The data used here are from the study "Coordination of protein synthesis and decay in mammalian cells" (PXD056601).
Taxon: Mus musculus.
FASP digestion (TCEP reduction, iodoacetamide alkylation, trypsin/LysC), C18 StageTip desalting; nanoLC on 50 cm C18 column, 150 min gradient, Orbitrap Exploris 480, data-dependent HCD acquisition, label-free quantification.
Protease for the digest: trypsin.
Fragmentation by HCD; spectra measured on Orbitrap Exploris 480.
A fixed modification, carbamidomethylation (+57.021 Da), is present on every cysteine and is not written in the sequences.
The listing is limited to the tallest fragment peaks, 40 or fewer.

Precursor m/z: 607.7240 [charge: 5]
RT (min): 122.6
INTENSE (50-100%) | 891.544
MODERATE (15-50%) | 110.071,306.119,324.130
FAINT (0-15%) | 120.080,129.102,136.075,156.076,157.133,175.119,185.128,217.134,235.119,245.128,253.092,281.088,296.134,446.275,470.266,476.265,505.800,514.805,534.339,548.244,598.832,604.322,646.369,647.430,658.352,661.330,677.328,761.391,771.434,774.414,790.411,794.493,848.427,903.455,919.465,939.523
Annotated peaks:
y1	175.119
y5	658.352
y6	771.434
y8	939.523
y8++	470.266
b2	245.128
a2	217.134
prec-NH3^5	604.322
immonium Y	136.075
ID: LMNETTAVALAYGIYKQDLPALEEKPR - 60%
Observed mass: 3033.584 Da